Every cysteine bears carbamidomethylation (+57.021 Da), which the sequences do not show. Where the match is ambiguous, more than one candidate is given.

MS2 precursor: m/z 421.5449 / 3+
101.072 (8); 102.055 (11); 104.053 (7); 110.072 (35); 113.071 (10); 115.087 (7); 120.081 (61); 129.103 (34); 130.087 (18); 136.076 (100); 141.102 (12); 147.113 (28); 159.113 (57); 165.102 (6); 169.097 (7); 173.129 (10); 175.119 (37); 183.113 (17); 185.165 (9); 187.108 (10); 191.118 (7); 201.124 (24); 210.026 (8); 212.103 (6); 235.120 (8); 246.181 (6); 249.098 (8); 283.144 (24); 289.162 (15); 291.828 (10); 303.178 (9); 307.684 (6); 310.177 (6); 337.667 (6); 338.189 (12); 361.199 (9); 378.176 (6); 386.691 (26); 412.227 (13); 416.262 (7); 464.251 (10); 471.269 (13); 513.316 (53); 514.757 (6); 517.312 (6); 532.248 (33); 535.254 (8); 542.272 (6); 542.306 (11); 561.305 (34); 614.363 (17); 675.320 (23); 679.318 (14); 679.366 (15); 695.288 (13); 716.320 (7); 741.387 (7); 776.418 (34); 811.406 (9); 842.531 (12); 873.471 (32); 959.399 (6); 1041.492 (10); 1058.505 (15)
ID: SVQHSYPSMVK
Chance of being right: 99%
Mods: none | Matched intensity: 34% | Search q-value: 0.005 | Protein match: Ribonuclease L inhibitor, putative (Tb10.70.6290, Q38C78) | Position in protein: 353-363 | Protein's organism: Trypanosoma brucei | Order taken from the database: S1-V2, Q3-H4, S5-Y6, S8-M9
Peak labels: 136.076 (imm. Y); 159.113 (a2); 110.072 (imm. H); 129.103 (y1-H2O); 561.305 (y5); 147.113 (y1); 130.087 (y1-NH3); 1058.505 (y9-H2O); 187.108 (b2); 464.251 (y4); 811.406 (y7); 101.072 (imm. Q); 104.053 (imm. M); 169.097 (b2-H2O); 246.181 (y2)

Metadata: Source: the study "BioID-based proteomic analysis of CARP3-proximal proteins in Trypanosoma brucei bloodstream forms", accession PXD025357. The material is from Trypanosoma brucei. The study asks which proteins lie close to the flagellar tip protein CARP3, which is needed for social motility and tsetse fly salivary gland colonization in Trypanosoma brucei. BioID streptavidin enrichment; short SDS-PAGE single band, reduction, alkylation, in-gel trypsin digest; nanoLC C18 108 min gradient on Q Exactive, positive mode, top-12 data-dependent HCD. The sample: material: cells; time: bloodstream form. Digestion enzyme: trypsin. Acquired on Q Exactive. Fragments with a clear isotope pattern were recalculated as singly charged ions.